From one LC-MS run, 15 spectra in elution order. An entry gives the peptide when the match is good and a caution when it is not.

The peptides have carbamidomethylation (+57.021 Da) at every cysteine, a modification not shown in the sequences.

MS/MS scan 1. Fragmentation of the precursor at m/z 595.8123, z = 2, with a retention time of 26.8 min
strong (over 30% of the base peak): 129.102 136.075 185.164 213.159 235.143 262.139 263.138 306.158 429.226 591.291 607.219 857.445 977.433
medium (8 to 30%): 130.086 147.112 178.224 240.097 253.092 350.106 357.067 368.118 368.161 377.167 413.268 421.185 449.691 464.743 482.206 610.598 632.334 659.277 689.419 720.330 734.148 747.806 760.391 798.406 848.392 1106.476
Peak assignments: [(632.334, "y(6)"), (760.391, "y(7)"), (857.445, "y(8)"), (429.226, "y(8)^2"), (464.743, "y(9)^2"), (263.138, "b(2)"), (235.143, "a(2)"), (136.075, "Imm-Y")]
Call: YVAPQLADTGR (probable, 90%)
Mods: none | Elemental formula: C52H83N15O17 | Species: Mycolicibacterium smegmatis

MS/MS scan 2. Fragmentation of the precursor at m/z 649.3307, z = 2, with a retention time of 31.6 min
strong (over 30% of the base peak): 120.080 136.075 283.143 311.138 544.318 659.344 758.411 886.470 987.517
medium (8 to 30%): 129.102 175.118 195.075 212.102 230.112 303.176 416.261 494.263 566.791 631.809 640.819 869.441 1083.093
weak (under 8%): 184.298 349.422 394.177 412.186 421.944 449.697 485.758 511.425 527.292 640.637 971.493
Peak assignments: [(175.118, "y(1)"), (303.176, "y(2)"), (416.261, "y(3)"), (544.318, "y(4)"), (659.344, "y(5)"), (758.411, "y(6)"), (886.470, "y(7)"), (987.517, "y(8)"), (494.263, "y(8)^2"), (311.138, "b(2)"), (412.186, "b(3)"), (527.292, "y(4)-NH3"), (869.441, "y(7)-NH3"), (566.791, "y(9)-H2O^2"), (394.177, "b(3)-H2O"), (283.143, "a(2)"), (640.819, "precursor-NH3^2"), (212.102, "internal-TQ-H2O"), (230.112, "internal-TQ"), (120.080, "Imm-F"), (136.075, "Imm-Y")]
Call: FYTQVDQLQR (secure, 99%)
Mods: none | Elemental formula: C58H88N16O18 | Species: Mycolicibacterium smegmatis

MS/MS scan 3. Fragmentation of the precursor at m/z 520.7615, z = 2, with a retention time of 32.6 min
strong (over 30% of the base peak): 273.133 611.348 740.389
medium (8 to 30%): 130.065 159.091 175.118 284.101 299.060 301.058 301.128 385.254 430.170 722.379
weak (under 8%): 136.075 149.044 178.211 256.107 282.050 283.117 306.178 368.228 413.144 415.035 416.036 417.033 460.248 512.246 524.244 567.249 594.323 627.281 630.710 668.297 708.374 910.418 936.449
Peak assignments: [(175.118, "y(1)"), (385.254, "y(3)"), (611.348, "y(5)"), (306.178, "y(5)^2"), (740.389, "y(6)"), (301.128, "b(2)"), (430.170, "b(3)"), (368.228, "y(3)-NH3"), (594.323, "y(5)-NH3"), (722.379, "y(6)-H2O"), (283.117, "b(2)-H2O"), (284.101, "b(2)-NH3"), (413.144, "b(3)-NH3"), (273.133, "a(2)"), (512.246, "precursor-NH3^2"), (159.091, "Imm-W")]
Call: NWEPEPLR (probable, 95%)
Mods: none | Elemental formula: C47H69N13O14

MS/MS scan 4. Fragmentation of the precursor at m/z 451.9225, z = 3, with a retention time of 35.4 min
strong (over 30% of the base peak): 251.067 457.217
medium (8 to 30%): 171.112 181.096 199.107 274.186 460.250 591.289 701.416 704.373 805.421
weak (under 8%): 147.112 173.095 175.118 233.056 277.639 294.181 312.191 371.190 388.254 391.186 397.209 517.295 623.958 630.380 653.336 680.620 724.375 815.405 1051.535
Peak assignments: [(147.112, "y(1)"), (388.254, "y(4)"), (517.295, "y(5)"), (630.380, "y(6)"), (701.416, "y(7)"), (457.217, "b(4)"), (277.639, "b(5)^2"), (653.336, "b(6)"), (724.375, "b(7)"), (371.190, "internal-ALEG")]
Call: HVGYPVALEGALK (secure, 99%)
Mods: none | Elemental formula: C63H100N16O17 | Species: Mycolicibacterium smegmatis

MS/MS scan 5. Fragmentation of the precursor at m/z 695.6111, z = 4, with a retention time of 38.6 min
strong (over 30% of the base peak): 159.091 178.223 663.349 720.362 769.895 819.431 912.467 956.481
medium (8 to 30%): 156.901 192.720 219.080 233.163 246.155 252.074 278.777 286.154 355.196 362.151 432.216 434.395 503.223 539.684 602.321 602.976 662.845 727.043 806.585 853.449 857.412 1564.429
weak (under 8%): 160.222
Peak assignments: [(246.155, "y(2)"), (432.216, "y(4)"), (602.321, "y(6)"), (662.845, "y(12)^2"), (720.362, "y(13)^2"), (769.895, "y(14)^2"), (819.431, "y(15)^2"), (912.467, "y(16)^2"), (503.223, "b(4)"), (857.412, "b(8)"), (956.481, "b(9)"), (219.080, "a(2)"), (286.154, "internal-VW"), (355.196, "internal-VPSA"), (159.091, "Imm-W")]
Call: DMQKVPSAVWVVDTNKEHIAVGEAR (probable, 90%)
Mods: none | Elemental formula: C121H195N35O38S | Species: Mycolicibacterium smegmatis

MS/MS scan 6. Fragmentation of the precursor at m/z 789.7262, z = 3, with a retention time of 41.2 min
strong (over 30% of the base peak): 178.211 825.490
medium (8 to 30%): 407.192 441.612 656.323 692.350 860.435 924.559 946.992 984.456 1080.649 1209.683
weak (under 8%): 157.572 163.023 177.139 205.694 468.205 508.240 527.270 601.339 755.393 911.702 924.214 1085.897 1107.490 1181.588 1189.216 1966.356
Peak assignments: [(601.339, "y(6)"), (860.435, "y(9)"), (692.350, "y(14)^2"), (984.456, "b(9)")]
Call: THTVDLTDTPPETVAGMAAVGQR (uncertain, 60%); else none of these (uncertain, 40%)

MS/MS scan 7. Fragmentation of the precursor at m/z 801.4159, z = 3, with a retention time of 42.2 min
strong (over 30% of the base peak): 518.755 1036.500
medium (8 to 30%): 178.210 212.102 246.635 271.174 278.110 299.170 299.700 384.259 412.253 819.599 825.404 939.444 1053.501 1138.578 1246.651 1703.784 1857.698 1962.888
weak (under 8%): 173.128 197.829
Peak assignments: [(825.404, "y(8)"), (939.444, "y(9)"), (1036.500, "y(10)"), (518.755, "y(10)^2"), (1246.651, "y(12)"), (299.170, "b(4)"), (412.253, "b(5)"), (1138.578, "b(14)-H2O"), (271.174, "a(4)"), (384.259, "a(5)"), (212.102, "internal-PN")]
Call: AGGILISGSAAGNSPIPNNATYAASK (uncertain, 60%); else none of these (uncertain, 40%)

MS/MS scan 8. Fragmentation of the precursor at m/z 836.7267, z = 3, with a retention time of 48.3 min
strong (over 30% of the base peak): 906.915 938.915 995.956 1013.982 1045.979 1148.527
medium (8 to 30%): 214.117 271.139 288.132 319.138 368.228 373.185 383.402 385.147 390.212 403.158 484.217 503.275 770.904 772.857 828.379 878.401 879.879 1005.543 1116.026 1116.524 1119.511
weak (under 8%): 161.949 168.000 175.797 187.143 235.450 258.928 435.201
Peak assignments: [(1005.543, "y(8)"), (503.275, "y(8)^2"), (772.857, "y(12)^2"), (938.915, "y(15)^2"), (1045.979, "y(17)^2"), (1119.511, "y(18)^2"), (214.117, "b(2)"), (271.139, "b(3)"), (828.379, "y(13)-NH3^2"), (906.915, "y(15)-CH4SO^2"), (1013.982, "y(17)-CH4SO^2"), (319.138, "internal-NGF")]
Call: VNGFTIGM[+15.9949]QTCYDLRFPETSR (probable, 90%)
Mods: oxidation on M8 | Elemental formula: C108H166N30O35S2 | Species: Mycolicibacterium smegmatis

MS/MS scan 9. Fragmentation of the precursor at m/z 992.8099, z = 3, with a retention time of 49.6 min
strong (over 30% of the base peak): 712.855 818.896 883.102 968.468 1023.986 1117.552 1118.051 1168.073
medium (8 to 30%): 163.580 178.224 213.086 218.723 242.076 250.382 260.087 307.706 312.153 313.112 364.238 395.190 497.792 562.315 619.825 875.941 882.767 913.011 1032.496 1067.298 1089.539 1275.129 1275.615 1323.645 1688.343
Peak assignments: [(497.792, "y(8)^2"), (562.315, "y(9)^2"), (619.825, "y(10)^2"), (712.855, "y(12)^2"), (818.896, "y(14)^2"), (968.468, "y(17)^2"), (1032.496, "y(18)^2"), (1117.552, "y(20)^2"), (1168.073, "y(21)^2"), (1275.129, "y(23)^2"), (1323.645, "y(24)^2"), (260.087, "b(3)"), (1023.986, "y(18)-NH3^2"), (242.076, "b(3)-H2O"), (313.112, "b(4)-H2O"), (213.086, "internal-PD"), (312.153, "internal-PDV"), (1118.051, "y(20)^2 13C")]
Call: DGSAPDVTGLQGELPDADDEPRLPEQVR (probable, 90%)
Mods: none | Elemental formula: C124H198N36O49 | Species: Mycolicibacterium smegmatis

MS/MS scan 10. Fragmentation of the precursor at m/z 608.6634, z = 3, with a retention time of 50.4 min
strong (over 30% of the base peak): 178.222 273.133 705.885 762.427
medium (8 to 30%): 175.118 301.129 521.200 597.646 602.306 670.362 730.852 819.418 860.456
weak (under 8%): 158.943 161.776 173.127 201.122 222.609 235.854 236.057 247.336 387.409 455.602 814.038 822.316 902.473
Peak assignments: [(175.118, "y(1)"), (670.362, "y(11)^2"), (705.885, "y(12)^2"), (762.427, "y(13)^2"), (301.129, "b(2)"), (273.133, "a(2)")]
Call: NWIADRPEIAEQLLR (probable, 90%)
Mods: none | Elemental formula: C81H130N24O24 | Species: Mycolicibacterium smegmatis

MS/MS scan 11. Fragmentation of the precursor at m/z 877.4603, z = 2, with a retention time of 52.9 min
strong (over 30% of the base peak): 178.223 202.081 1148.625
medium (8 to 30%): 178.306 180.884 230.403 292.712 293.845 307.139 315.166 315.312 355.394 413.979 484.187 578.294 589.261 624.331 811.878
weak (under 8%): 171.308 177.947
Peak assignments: [(624.331, "y(6)"), (1148.625, "y(11)"), (202.081, "b(2)"), (315.166, "b(3)"), (589.261, "b(6)-NH3")]
Call: SNLSGFPSVQLGGSYLK (probable, 90%)
Mods: none | Elemental formula: C79H124N20O25

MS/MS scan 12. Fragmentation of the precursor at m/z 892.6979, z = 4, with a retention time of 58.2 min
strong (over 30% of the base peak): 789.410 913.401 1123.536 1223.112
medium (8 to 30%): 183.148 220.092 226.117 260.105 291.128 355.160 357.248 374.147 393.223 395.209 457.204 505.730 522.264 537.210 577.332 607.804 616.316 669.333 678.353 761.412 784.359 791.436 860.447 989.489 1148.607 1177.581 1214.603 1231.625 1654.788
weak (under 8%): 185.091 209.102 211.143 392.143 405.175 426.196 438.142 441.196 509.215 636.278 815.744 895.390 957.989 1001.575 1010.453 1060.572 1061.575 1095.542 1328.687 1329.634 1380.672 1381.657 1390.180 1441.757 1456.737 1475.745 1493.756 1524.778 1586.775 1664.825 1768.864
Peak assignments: [(357.248, "y(3)"), (577.332, "y(5)"), (789.410, "y(7)"), (395.209, "y(7)^2"), (860.447, "y(8)"), (989.489, "y(9)"), (1214.603, "y(11)"), (607.804, "y(11)^2"), (1329.634, "y(12)"), (1654.788, "y(15)"), (1223.112, "y(23)^2"), (815.744, "y(23)^3"), (209.102, "b(2)"), (393.223, "b(4)"), (522.264, "b(5)"), (669.333, "b(6)"), (784.359, "b(7)"), (913.401, "b(8)"), (457.204, "b(8)^2"), (1010.453, "b(9)"), (505.730, "b(9)^2"), (1123.536, "b(10)"), (1177.581, "b(22)^2"), (1390.180, "b(26)^2"), (895.390, "b(8)-H2O"), (1381.657, "b(26)-NH3^2"), (1095.542, "a(10)"), (183.148, "internal-PI-CO"), (185.091, "internal-PS"), (211.143, "internal-PI"), (226.117, "internal-PQ"), (355.160, "internal-PQE"), (392.143, "internal-EFD"), (426.196, "internal-PQEA"), (441.196, "internal-PLDD")]
Call: HAAIEFDEPIPSATALHLPLDDPQEAPDGYPIK (secure, 99%)
Mods: none | Elemental formula: C162H243N39O52 | Species: Mycolicibacterium smegmatis
Further peaks fit a co-eluting peptide: VCNYVSWIKQTIASN/2 at m/z 891.95, with y(2) 220.092, b(2) 260.105, y(3) 291.128, b(3) 374.147, b(4) 537.210, b(5) 636.278, y(7) 761.412, y(9) 1060.572

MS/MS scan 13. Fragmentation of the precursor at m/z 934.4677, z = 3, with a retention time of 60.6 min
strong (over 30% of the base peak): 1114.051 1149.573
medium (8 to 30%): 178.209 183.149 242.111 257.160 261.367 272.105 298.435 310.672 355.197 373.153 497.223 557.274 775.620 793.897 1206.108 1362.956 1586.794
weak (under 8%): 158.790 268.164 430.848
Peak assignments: [(1586.794, "y(14)"), (793.897, "y(14)^2"), (1114.051, "y(20)^2"), (1149.573, "y(21)^2"), (1206.108, "y(22)^2"), (257.160, "y(2)-H2O"), (272.105, "b(3)-H2O"), (373.153, "b(4)-H2O"), (557.274, "b(6)-H2O")]
Call: MSATLAPISDIDPERTADELTEAVQK (uncertain, 60%); else none of these (uncertain, 40%)

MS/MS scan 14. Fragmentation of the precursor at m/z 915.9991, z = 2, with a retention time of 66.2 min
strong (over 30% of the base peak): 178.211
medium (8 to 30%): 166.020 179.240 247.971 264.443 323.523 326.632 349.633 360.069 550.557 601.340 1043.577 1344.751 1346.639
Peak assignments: [(601.340, "y(5)"), (1043.577, "y(9)"), (1344.751, "y(12)")]
Call: ATSGVATTVTDLLGQLQR (uncertain, 60%); else none of these (uncertain, 40%)

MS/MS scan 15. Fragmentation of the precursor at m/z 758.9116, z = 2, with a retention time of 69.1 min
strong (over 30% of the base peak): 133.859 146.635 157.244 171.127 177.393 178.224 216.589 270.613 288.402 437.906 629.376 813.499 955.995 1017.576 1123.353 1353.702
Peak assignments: [(629.376, "y(5)"), (813.499, "y(7)"), (1017.576, "y(9)")]
Call: LDEAAGFAIPFLPR (uncertain, 60%); else none of these (uncertain, 40%)

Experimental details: Taxon: Mycolicibacterium smegmatis. FLAG pull-downs were used to find interaction partners of the essential transcription factor CarD and of ApeB in Mycobacterium smegmatis. Eluates from CarD-FLAG, ApeB-FLAG and untagged wild-type strains were analysed at exponential and stationary growth phase, one run each. Experimental condition: material: cells; genotype: CarD-FLAG; treatment: anhydrotetracycline induction; dose: 1 ng/mL anhydrotetracycline; time: stationary phase (24 h); medium: Middlebrook 7H9 with 0.2% glycerol and 0.05% Tween 80; extract: anti-FLAG immunoprecipitation eluate. enzyme=trypsin. The mass spectrometer used was Orbitrap Fusion Lumos, with HCD as the fragmentation method.